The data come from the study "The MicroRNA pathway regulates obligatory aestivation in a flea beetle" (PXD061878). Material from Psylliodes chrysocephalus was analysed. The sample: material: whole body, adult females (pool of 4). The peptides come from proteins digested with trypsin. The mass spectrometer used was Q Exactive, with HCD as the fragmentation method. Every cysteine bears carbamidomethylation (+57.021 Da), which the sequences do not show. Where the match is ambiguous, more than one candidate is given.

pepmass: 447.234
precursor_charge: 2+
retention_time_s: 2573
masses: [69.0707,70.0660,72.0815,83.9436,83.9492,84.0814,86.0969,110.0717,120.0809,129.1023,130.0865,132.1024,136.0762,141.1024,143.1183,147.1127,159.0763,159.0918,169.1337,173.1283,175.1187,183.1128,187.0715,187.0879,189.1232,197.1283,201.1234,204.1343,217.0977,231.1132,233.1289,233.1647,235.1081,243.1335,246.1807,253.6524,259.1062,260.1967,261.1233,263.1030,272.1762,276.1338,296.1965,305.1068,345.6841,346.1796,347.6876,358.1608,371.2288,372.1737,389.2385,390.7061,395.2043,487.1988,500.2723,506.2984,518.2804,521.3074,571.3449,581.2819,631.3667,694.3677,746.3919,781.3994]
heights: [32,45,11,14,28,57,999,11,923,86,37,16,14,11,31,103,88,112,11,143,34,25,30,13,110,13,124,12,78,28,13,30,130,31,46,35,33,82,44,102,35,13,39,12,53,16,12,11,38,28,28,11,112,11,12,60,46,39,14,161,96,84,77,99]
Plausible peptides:
1. FDLEELK (99%)
Mods: none
Protein match: Carboxylic ester hydrolase (PSYICH_LOCUS5101, A0A9P0GAY5)
Residues: 353-359
Observed mass: 892.453 Da
Order not shown by the fragments: none
Ions assigned: imm. K-NH3 (84.0814), imm. L/I (86.0969), imm. F (120.0809), y1-H2O (129.1023), y1-NH3 (130.0865), y1 (147.1127), a2 (235.1081), int(LE) (243.1335), y2 (260.1967), b2 (263.1030), int(DLE) (358.1608), y3-H2O (371.2288), int(LEE) (372.1737), y3 (389.2385), y4-H2O (500.2723), y4 (518.2804), y5 (631.3667), y6 (746.3919)